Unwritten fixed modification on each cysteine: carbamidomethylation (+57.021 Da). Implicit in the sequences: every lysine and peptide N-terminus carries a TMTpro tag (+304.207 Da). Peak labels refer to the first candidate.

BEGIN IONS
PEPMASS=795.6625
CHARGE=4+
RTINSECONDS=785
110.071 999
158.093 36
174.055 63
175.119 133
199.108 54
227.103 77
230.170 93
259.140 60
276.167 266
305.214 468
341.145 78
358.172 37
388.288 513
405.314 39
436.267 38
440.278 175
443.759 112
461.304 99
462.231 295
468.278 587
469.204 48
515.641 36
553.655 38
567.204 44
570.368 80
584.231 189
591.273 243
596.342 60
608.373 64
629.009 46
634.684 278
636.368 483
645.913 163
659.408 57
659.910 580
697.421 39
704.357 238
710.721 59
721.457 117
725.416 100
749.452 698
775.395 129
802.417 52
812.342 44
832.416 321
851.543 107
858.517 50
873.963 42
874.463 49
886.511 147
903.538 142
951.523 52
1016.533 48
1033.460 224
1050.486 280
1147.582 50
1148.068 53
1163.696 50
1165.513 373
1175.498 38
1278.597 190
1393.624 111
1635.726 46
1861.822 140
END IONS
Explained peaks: imm. H = 110.071, b4 = 749.452, b1 = 468.278, b6(2+) = 659.910, b3 = 636.368, cleaved tag = 305.214, y10 = 1165.513, y8 = 832.416, y4 = 462.231, y9 = 1050.486, b11(3+) = 634.684, y2 = 276.167, y5 = 591.273, y6 = 704.357, y9-17 = 1033.460, y11 = 1278.597, int(PENQD) = 584.231, b6(3+) = 440.278, b5 = 886.511, y16 = 1861.822, y1 = 175.119, y7 = 775.395, a4 = 721.457, b5(2+) = 443.759, y12 = 1393.624, int(PALHK) = 851.543, int(HK) = 570.368, int(PEN) = 341.145, int(PE) = 227.103, a3 = 608.373, b10(3+) = 596.342, y2-17 = 259.140, b13(3+) = 710.721, int(KPE) = 659.408, int(PE-28) = 199.108, b15(3+) = 802.417, b11(2+) = 951.523, a5 = 858.517, int(PENQ) = 469.204, y14 = 1635.726, b9(3+) = 553.655, b8(3+) = 515.641, y1-17 = 158.093
Candidate peptides:
- YPALHKPENQDIDW[Dioxidation]GALEGETR, probability 90%
Chemical formula: C128[13C]14H217N33[15N]4O45
Calculated mass: 3178.6180 Da
Source protein: Plastin-2 (Lcp1, Q61233)
Position in protein: 374-395
Organism: Mus musculus
Precursor neutral mass: 3178.621 Da
Stretches of unproven order: P2-A3, P7-E8, G19-E20

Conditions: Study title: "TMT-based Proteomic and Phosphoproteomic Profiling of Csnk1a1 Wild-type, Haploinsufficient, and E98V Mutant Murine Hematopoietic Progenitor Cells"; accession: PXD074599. This one is from Mus musculus. The digesting enzyme was trypsin. Spectra were acquired by HCD fragmentation; the instrument was Orbitrap Exploris 480.